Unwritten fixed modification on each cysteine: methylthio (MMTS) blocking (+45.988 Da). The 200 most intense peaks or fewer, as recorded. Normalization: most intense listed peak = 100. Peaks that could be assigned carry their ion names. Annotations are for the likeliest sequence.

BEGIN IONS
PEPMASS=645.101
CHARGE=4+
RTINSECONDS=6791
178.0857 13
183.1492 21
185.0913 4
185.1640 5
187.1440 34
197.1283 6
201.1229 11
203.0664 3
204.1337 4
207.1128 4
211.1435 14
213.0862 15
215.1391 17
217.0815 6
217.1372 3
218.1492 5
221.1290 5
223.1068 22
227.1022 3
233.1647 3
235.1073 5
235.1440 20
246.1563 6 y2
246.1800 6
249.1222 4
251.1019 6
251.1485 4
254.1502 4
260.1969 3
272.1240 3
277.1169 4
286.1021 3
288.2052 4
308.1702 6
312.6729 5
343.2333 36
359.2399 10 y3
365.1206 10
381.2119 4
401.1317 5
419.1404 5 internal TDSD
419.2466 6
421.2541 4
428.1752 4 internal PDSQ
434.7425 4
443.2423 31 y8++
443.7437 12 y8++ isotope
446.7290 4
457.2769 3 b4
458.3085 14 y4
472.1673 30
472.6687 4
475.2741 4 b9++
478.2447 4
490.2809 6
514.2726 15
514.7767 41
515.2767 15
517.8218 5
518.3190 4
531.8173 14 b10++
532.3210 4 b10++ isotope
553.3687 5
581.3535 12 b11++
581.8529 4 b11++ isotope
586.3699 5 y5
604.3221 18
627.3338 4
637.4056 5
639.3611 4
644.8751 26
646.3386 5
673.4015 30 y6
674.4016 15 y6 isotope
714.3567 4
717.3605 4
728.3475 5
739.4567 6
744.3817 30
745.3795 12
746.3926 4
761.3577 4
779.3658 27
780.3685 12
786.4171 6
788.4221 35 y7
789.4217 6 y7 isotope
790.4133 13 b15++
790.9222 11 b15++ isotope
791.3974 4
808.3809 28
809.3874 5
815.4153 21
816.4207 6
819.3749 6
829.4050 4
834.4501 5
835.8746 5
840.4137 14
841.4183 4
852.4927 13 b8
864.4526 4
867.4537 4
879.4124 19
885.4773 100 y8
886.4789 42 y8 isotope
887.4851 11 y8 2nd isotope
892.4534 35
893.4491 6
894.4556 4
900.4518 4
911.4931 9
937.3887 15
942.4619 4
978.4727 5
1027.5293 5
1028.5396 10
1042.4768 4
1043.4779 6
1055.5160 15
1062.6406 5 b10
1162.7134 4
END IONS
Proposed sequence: KEAKPALNPIVTDSDLPDSQVLAR
Confidence in the match: very high
Runners-up: none close
PTMs: none; Molecular formula: C112H189N31O38; Cleavages seen: 13 of 23; Protein's organism: Saccharomyces cerevisiae; Measured neutral mass: 2576.375 Da
Further peaks fit a co-eluting peptide: GLHLNEDIYAGM[Oxidation]NAMLR [z=3] - y2 288.2052 | b3 308.1702 | y3 419.2466 | b4 421.2541 | y4 490.2809 | y5 604.3221 | b7 779.3658 | y7 808.3809 | y8 879.4124 | b8 892.4534 | y9 1042.4768 | b9 1055.5160

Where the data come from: Sample species: Saccharomyces cerevisiae. Conditions of this sample: material: whole cell lysate, affinity pulldown eluate; medium: YPD; time: mid-exponential phase. Digest: trypsin. The instrument in this experiment was Q Exactive.